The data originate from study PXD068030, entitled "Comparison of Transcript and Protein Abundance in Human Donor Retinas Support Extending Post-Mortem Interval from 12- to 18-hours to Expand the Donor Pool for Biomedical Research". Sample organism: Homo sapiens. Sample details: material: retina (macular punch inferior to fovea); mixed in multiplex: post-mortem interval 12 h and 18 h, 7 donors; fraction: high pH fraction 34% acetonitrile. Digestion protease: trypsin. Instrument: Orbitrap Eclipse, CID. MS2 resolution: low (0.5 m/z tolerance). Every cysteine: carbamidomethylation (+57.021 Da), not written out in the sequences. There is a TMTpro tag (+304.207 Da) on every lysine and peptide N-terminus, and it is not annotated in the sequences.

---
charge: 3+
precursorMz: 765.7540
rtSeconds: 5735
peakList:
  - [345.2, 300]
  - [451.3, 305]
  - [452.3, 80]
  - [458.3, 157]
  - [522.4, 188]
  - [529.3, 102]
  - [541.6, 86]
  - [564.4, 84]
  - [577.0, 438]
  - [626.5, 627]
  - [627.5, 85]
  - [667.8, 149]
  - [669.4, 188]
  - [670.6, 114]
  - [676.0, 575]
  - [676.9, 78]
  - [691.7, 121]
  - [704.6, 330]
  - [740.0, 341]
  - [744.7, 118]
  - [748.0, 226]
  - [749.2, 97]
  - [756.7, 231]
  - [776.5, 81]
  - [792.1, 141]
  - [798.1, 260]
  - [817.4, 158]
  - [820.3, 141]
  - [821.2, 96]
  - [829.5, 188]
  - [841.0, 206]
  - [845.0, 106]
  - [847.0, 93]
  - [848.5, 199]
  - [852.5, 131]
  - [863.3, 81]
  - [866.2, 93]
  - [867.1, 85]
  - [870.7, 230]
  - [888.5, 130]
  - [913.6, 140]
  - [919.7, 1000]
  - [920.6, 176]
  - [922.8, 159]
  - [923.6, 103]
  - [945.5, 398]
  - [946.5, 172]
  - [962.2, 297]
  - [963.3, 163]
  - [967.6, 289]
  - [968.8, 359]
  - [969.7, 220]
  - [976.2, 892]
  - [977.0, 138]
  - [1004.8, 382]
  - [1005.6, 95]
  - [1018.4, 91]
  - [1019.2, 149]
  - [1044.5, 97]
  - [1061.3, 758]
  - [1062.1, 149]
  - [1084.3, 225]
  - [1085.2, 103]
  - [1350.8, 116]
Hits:
- LDSSGVAFAVVGACQALGLR: fairly high, 90%
Modifications: only the fixed ones
Elemental formula: C94[13C]7H168N26[15N]2O30S
Calculated mass: 2294.2377 Da
Matched intensity: 51%
Bonds covered: 12 of 19
Organism: Homo sapiens
What each peak is:
345.2,y3
458.3,y4
529.3,y5
577.0,b9(2+)
626.5,b10(2+)
676.0,b11(2+)
704.6,b12(2+)
740.0,b13(2+)
817.4,y7
820.3,b14(2+)
863.3,b6
888.5,y8
919.7,b16(2+)
945.5,y9
946.5,y9 13C
976.2,b17(2+)
1004.8,b18(2+)
1044.5,y10
1061.3,b19(2+)
1350.8,b11